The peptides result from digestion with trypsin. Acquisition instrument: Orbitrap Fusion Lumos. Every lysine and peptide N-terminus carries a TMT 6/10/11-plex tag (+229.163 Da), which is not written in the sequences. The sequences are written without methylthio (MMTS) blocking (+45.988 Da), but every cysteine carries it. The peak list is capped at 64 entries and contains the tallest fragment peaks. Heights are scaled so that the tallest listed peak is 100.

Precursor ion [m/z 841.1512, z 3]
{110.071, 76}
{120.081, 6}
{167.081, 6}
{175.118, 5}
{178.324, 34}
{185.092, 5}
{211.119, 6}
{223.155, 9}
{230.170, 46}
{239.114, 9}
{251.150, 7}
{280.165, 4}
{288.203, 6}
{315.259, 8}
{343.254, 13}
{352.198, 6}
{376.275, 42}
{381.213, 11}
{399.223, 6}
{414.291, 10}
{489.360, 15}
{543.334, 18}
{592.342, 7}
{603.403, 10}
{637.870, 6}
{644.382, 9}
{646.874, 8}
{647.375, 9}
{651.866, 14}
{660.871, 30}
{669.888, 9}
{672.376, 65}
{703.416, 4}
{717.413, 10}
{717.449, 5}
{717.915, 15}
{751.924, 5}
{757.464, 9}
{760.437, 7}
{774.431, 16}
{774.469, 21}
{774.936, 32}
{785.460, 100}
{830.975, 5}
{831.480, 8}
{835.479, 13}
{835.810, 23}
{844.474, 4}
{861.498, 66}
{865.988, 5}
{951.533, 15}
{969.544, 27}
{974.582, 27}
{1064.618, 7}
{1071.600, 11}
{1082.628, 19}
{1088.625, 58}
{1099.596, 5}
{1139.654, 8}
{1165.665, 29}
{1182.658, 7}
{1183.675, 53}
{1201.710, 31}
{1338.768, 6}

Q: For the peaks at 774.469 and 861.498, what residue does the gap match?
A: The match is serine (S): gap 87.029, residue mass 87.032.

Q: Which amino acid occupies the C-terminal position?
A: Lysine, symbol K.

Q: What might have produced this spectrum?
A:
#1 LAEELPSLTHLNLSGNNLK, probability 99%

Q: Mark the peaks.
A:
- 110.071: imm H
- 167.081: int. PS-H2O
- 185.092: int. PS
- 211.119: int. TH-CO
- 223.155: int. HL-CO
- 230.170: cleaved tag
- 239.114: int. TH
- 251.150: int. HL
- 315.259: a1
- 343.254: b1
- 352.198: int. LTH
- 376.275: y1
- 399.223: int. PSLT
- 414.291: b2
- 489.360: y2
- 543.334: b3
- 603.403: y3
- 644.382: a4
- 651.866: b10-H2O²⁺
- 660.871: b10²⁺
- 669.888: y10²⁺
- 672.376: b4
- 717.413: b11²⁺
- 717.449: y4
- 717.915: b11²⁺+i
- 757.464: a5
- 774.431: b12²⁺
- 774.469: y5
- 785.460: b5
- 830.975: b13²⁺
- 831.480: b13²⁺+i
- 835.479: parent-NH3³⁺
- 835.810: parent-NH3³⁺+i
- 844.474: y6-NH3
- 861.498: y6
- 951.533: b7-H2O
- 969.544: b7
- 974.582: y7
- 1064.618: b8-H2O
- 1071.600: y8-NH3
- 1082.628: b8
- 1088.625: y8
- 1165.665: b9-H2O
- 1183.675: b9
- 1201.710: y9
- 1338.768: y10